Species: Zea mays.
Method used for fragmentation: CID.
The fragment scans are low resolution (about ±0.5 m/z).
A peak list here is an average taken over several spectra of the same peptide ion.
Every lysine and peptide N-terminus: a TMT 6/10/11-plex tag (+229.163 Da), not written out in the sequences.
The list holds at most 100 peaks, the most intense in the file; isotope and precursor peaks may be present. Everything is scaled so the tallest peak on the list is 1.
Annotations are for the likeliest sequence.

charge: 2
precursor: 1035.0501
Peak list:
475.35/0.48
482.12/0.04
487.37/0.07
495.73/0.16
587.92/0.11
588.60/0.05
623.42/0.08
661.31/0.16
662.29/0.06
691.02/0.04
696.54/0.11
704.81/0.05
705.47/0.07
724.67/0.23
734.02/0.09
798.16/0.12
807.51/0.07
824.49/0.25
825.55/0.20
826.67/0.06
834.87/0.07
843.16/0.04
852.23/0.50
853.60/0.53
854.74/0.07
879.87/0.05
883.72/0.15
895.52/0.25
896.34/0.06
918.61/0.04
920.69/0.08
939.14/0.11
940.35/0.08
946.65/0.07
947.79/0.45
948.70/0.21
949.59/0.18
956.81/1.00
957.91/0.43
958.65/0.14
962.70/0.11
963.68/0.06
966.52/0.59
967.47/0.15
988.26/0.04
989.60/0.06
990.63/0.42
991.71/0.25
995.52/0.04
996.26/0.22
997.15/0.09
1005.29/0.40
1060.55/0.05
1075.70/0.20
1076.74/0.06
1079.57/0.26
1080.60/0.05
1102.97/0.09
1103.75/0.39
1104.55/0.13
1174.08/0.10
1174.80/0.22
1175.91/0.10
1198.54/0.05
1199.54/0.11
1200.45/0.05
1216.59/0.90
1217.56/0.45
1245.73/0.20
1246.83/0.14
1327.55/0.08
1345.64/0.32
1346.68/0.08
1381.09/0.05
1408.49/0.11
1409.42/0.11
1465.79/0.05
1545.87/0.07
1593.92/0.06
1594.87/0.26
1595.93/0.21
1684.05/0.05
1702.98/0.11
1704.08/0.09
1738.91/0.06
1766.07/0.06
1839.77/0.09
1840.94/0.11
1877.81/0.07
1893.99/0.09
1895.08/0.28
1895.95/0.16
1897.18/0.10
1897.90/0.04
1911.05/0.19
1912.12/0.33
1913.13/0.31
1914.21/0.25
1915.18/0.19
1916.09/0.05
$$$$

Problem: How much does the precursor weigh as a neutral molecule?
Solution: The calculation (m/z − 1.00728) × 2 returns 2068.086 Da.

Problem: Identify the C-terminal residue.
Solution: Arginine, symbol R.

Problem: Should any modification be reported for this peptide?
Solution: None.

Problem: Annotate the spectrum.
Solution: y(4) at 475.35; y(6) at 661.31; y(7) at 824.49; y(8) at 895.52; y(9) at 966.52; y(10) at 1079.57; y(11) at 1216.59; y(12) at 1345.64; y(13) at 1702.98; y(13)^2+ at 852.23; b(3) at 853.60; b(4) at 990.63; b(5) at 1103.75; b(6) at 1174.80; b(7) at 1245.73; b(7)^2+ at 623.42; b(9) at 1465.79; b(10) at 1594.87; b(10)^2+ at 798.16; b(12) at 1766.07; b(12)^2+ at 883.72; b(13) at 1895.08; y(7)-17 at 807.51; y(11)-18 at 1198.54; y(11)-17 at 1199.54; a(2) at 696.54; a(4) at 962.70; a(5) at 1075.70; b(2) or b(9)-18^2+ at 724.67; y(6) isotope at 662.29; b(3) isotope at 854.74; y(8) isotope at 896.34; y(9) isotope at 967.47; b(4) isotope at 991.71; y(10) isotope at 1080.60; b(5) isotope at 1104.55; b(6) isotope at 1175.91; y(11)-17 isotope at 1200.45; y(11) isotope at 1217.56; b(7) isotope at 1246.83; y(12) isotope at 1346.68; b(10) isotope at 1595.93; y(13) isotope at 1704.08; b(13) isotope at 1895.95

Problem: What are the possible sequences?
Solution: HKEHIAAYGEGNER
Reliability: firm

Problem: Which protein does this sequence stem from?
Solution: Glutamine synthetase root isozyme 4 (GLN5, P38562), residues 277 to 290 (other genes whose proteins hold it: 1).

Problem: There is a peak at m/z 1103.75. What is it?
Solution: That peak, m/z 1103.75, is b(5): the first 5 residues (HKEHI), charge 1+.